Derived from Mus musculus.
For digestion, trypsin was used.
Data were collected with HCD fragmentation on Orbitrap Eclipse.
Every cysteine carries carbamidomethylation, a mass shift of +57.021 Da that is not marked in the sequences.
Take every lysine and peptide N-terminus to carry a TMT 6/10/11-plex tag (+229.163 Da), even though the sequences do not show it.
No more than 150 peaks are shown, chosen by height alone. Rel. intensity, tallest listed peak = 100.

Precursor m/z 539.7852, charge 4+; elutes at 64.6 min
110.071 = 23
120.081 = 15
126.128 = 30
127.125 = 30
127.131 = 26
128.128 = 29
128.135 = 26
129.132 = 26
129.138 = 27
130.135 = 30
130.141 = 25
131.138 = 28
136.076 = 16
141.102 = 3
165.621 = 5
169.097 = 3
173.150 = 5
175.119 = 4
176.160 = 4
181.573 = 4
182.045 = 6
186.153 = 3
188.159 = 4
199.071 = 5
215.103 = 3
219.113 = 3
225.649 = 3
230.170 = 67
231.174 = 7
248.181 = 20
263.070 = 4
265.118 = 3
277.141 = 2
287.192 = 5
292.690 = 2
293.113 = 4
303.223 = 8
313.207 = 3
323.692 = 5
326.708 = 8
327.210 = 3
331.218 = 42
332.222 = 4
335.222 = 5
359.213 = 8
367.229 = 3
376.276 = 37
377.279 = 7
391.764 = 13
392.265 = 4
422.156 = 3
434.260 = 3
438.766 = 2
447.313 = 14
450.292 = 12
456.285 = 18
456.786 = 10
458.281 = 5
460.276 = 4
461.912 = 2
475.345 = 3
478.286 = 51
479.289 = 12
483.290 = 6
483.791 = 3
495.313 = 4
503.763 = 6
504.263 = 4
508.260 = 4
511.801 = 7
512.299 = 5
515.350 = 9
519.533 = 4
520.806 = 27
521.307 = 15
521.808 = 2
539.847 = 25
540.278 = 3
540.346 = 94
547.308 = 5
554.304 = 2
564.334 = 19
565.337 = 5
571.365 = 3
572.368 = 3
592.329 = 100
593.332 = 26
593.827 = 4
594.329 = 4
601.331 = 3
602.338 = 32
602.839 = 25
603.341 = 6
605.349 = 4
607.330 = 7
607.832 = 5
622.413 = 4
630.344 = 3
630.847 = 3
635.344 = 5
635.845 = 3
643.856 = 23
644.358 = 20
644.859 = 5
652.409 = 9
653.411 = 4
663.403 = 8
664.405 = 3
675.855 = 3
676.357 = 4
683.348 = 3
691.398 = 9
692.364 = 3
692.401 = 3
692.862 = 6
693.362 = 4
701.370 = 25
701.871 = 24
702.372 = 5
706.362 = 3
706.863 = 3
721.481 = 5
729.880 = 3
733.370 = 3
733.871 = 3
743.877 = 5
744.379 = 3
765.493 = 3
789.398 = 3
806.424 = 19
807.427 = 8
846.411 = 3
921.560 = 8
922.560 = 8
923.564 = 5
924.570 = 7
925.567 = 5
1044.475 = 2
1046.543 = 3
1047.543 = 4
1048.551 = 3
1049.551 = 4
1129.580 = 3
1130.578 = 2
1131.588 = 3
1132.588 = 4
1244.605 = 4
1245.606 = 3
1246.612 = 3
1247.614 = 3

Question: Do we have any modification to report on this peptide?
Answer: Yes - oxidation on M6.

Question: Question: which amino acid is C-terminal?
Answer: Lysine [K].

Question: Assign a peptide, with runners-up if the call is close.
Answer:
- TFNVDM[+15.9949]YEEIHRK (confidence 0.99)

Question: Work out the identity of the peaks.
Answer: b3 at 592.33 | cleaved tag at 230.17 | b2 at 478.29 | b1 at 331.22 | y1 at 376.28 | y7 2+ at 602.34 | tag reporter at 126.13 | tag reporter at 127.13 | tag reporter at 130.14 | tag reporter at 128.13 | tag reporter at 131.14 | y6 2+ at 520.81 | tag reporter at 129.14 | tag reporter at 128.14 | tag reporter at 129.13 | tag reporter at 127.13 | b3 isotope at 593.33 | y9-CH4SO 2+ at 701.37 | tag reporter at 130.14 | y7 2+ isotope at 602.84 | y9-CH4SO 2+ isotope at 701.87 | imm. H at 110.07 | y8-CH4SO 2+ at 643.86 | y8-CH4SO 2+ isotope at 644.36 | b5 at 806.42 | a3 at 564.33 | y5 2+ at 456.29 | imm. Y at 136.08 | imm. F at 120.08 | y6 2+ isotope at 521.31 | y4 2+ at 391.76 | b2 isotope at 479.29 | a2 at 450.29 | y5 2+ isotope at 456.79 | y3-NH3 at 652.41 | b4 at 691.40 | y2-NH3 at 515.35 | b5 isotope at 807.43 | a1 at 303.22 | y3-NH3 2+ at 326.71 | a4 at 663.40 | cleaved tag isotope at 231.17 | y1 isotope at 377.28 | y6-H2O 2+ at 511.80 | y7 2+ 2nd isotope at 603.34 | y9-CH4SO 2+ 2nd isotope at 702.37 | y3 2+ at 335.22 | a3 isotope at 565.34 | y6-H2O 2+ isotope at 512.30 | y8-CH4SO 2+ 2nd isotope at 644.86 | y4 2+ isotope at 392.27 | b1 isotope at 332.22 | int. DM[+15.9949] at 263.07 | int. YE at 293.11 | y8 2+ isotope at 676.36 | b2-H2O at 460.28 | y3-NH3 isotope at 653.41 | b5-NH3 at 789.40 | b4 isotope at 692.40 | int. YE-CO at 265.12 | int. YEE at 422.16 | int. VD at 215.10 | y9 2+ at 733.37 | y9 2+ isotope at 733.87 | y8 2+ at 675.86 | a4 isotope at 664.41 | y4-NH3 at 765.49 | y3-NH3 2+ isotope at 327.21 | y6 2+ 2nd isotope at 521.81